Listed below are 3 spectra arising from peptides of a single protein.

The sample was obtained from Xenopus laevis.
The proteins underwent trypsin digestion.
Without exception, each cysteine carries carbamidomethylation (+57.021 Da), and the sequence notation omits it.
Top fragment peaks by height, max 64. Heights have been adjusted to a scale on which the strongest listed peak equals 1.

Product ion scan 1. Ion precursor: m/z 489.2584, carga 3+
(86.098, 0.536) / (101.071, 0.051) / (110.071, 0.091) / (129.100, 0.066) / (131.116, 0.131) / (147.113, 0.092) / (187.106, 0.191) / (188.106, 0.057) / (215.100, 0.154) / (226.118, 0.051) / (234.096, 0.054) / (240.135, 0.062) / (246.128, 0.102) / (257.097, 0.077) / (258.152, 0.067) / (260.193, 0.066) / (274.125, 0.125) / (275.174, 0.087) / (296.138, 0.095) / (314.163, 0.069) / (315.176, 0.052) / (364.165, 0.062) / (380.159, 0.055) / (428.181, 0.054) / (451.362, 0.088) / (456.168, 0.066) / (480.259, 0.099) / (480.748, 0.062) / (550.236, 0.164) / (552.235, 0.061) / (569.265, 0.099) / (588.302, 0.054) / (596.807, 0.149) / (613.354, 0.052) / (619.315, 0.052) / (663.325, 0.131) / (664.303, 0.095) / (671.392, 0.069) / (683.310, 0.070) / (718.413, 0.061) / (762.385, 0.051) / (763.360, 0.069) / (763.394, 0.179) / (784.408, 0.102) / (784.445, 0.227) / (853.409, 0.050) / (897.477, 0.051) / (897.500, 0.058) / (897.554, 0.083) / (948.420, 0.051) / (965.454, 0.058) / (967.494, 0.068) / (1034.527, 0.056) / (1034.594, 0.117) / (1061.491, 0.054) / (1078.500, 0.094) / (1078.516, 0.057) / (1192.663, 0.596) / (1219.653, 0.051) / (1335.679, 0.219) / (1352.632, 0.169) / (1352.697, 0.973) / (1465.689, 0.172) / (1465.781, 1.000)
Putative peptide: LCGTHLNGPQLQK
Reliability: confident
Fragment annotation: 1465.781 precursor | 1352.697 y12 | 1192.663 y11 | 86.098 imm. L/I | 784.445 y7 | 1335.679 y12-NH3 | 596.807 y11(2+) | 274.125 b2 | 1034.594 y9 | 246.128 a2 | 569.265 b5 | 296.138 GTH internal | 664.303 b6-H2O | 147.113 y1 | 110.071 imm. H | 275.174 y2 | 258.152 y2-NH3 | 456.168 CGTH internal | 129.100 y1-H2O | 897.500 y8 | 1078.516 b10 | 1061.491 b10-NH3 | 588.302 y11-NH3(2+) | 613.354 y5 | 226.118 PQ internal | 101.071 imm. Q | 853.409 b8
Looks chimeric with: DVVIADCGK/2 at m/z 488.74, with 215.100 b2 | 364.165 y3 | 550.236 y5 | 663.325 y6 | 762.385 y7

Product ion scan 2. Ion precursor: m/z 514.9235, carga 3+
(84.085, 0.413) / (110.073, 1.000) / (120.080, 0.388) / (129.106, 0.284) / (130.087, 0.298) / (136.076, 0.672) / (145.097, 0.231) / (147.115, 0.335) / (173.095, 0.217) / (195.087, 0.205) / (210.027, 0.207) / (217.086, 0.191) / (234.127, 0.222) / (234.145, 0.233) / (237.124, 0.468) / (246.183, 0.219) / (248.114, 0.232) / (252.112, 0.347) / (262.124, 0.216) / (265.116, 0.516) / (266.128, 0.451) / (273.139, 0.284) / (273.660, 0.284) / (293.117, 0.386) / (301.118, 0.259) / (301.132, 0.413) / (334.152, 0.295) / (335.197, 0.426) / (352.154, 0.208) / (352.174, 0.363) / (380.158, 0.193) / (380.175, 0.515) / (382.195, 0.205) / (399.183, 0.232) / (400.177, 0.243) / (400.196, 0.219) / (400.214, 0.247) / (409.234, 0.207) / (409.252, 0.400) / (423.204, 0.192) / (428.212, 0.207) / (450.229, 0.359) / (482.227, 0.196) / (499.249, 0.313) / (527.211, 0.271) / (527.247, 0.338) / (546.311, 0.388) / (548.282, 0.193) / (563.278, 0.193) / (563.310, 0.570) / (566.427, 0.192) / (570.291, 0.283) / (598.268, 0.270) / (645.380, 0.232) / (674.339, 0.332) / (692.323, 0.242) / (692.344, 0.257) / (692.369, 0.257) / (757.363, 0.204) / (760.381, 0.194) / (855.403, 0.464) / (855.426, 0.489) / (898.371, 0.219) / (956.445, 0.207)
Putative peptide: AGHNFANADVHYVK
Reliability: confident
Fragment annotation: 110.073 imm. H | 136.076 imm. Y | 380.175 b4 | 266.128 b3 | 84.085 imm. K-NH3 | 409.252 y3 | 120.080 imm. F | 546.311 y4 | 352.174 a4 | 527.247 b5 | 147.115 y1 | 499.249 b10(2+) | 130.087 y1-NH3 | 129.106 y1-H2O | 273.660 y4(2+) | 570.291 a6 | 598.268 b6 | 301.118 NAD internal | 248.114 b3-H2O | 399.183 HNF internal | 645.380 y5 | 246.183 y2 | 898.371 b9 | 423.204 ADVH internal
Looks chimeric with: ATYEIDTSK/2 at m/z 514.25, with 173.095 b2 | 234.145 y2 | 335.197 y3 | 450.229 y4 | 563.310 y5 | 855.426 y7

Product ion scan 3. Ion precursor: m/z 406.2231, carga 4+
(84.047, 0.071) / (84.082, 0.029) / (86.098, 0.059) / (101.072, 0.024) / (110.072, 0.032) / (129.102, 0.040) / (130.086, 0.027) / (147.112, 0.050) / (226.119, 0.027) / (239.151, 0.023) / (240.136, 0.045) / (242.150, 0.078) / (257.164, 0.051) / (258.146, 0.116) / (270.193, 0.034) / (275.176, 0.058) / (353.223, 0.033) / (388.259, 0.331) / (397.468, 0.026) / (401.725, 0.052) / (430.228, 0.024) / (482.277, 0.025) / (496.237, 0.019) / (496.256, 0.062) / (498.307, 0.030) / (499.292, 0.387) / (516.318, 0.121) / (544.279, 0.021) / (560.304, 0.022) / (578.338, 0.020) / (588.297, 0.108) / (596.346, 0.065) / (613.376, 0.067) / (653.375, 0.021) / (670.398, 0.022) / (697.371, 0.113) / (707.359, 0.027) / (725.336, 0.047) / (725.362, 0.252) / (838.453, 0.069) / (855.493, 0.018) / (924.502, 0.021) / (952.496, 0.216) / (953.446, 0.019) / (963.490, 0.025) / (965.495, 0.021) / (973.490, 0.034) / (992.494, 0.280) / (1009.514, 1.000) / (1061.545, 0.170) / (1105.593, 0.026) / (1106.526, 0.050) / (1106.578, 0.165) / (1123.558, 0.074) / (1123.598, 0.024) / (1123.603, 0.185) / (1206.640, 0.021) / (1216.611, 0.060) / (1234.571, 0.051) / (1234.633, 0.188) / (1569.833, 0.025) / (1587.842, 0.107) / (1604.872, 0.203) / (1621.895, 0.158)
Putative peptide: RLCGTHLNGPQLQK
Reliability: confident
Fragment annotation: 1009.514 b9 | 499.292 y4-NH3 | 388.259 y3 | 992.494 b9-NH3 | 725.362 b6 | 952.496 b8 | 1234.633 b11 | 1106.578 b10 | 1621.895 precursor | 516.318 y4 | 258.146 y2-NH3 | 697.371 a6 | 588.297 b5 | 242.150 QL internal | 84.047 imm. Q-NH3 | 838.453 b7 | 613.376 y5 | 596.346 y5-NH3 | 496.256 b9-H2O(2+) | 1216.611 b11-H2O | 86.098 imm. L/I | 275.176 y2 | 401.725 precursor-H2O(4+) | 257.164 y2-H2O | 147.112 y1 | 129.102 y1-H2O | 270.193 b2 | 110.072 imm. H | 498.307 y4-H2O | 84.082 imm. K-NH3 | 226.119 PQ internal | 130.086 y1-NH3 | 707.359 b6-H2O | 101.072 imm. Q | 430.228 b3 | 560.304 a5 | 670.398 y6 | 653.375 y6-NH3 | 1206.640 a11 | 924.502 a8

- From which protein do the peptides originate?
  Cathepsin B (ctsb.L, Q7ZWX2).

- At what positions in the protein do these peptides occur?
  AGHNFANADVHYVK (43-56), RLCGTHLNGPQLQK (57-70), LCGTHLNGPQLQK (58-70).

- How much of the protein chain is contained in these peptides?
  Coverage 8% (28/333 residues).